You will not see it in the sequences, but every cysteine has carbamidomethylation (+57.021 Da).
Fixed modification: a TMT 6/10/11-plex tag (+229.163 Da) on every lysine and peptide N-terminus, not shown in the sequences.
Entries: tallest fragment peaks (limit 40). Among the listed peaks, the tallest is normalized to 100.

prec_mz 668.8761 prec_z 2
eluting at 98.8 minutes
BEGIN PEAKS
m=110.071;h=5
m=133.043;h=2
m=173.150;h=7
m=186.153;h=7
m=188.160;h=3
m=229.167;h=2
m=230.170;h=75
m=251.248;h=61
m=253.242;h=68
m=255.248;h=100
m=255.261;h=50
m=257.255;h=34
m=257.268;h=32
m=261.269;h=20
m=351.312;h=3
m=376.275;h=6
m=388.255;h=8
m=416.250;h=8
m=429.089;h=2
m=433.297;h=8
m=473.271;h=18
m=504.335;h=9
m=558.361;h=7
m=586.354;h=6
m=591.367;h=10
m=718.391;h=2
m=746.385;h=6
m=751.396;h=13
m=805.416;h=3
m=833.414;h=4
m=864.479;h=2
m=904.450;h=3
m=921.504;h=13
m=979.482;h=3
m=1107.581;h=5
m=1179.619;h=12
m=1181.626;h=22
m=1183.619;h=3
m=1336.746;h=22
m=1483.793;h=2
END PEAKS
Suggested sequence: WGICSAGK
Certainty: 0.99
PTMs: only the fixed ones
Molecular formula: C54[13C]8H99N13[15N]2O15S
Calculated monoisotopic mass: 1335.7375 Da
Intensity explained: 33%
Bonds covered: 7 of 7
Peak annotations:
BEGIN PEAKS
m=110.071;h=5 <none>
m=133.043;h=2 <immonium C(cam)>
m=173.150;h=7 <none>
m=186.153;h=7 <none>
m=188.160;h=3 <none>
m=229.167;h=2 <none>
m=230.170;h=75 <cleaved tag>
m=251.248;h=61 <none>
m=253.242;h=68 <none>
m=255.248;h=100 <none>
m=255.261;h=50 <none>
m=257.255;h=34 <none>
m=257.268;h=32 <none>
m=261.269;h=20 <none>
m=351.312;h=3 <none>
m=376.275;h=6 <y1>
m=388.255;h=8 <a1>
m=416.250;h=8 <b1>
m=429.089;h=2 <none>
m=433.297;h=8 <y2>
m=473.271;h=18 <b2>
m=504.335;h=9 <y3>
m=558.361;h=7 <a3>
m=586.354;h=6 <b3>
m=591.367;h=10 <y4>
m=718.391;h=2 <a4>
m=746.385;h=6 <b4>
m=751.396;h=13 <y5>
m=805.416;h=3 <none>
m=833.414;h=4 <b5>
m=864.479;h=2 <y6>
m=904.450;h=3 <b6>
m=921.504;h=13 <y7>
m=979.482;h=3 <none>
m=1107.581;h=5 <none>
m=1179.619;h=12 <none>
m=1181.626;h=22 <none>
m=1183.619;h=3 <none>
m=1336.746;h=22 <precursor>
m=1483.793;h=2 <none>
END PEAKS

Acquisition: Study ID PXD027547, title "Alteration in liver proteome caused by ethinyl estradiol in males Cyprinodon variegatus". Species of origin: Cyprinodon variegatus. Sample details: run type: fraction series; material: liver; sex: male; TMT mix: 5 ethinyl estradiol 100 ng/L pools and 5 solvent control (DMSO) pools; time: 7 days exposure. Digestion enzyme: trypsin. The instrument used was LTQ Orbitrap Elite.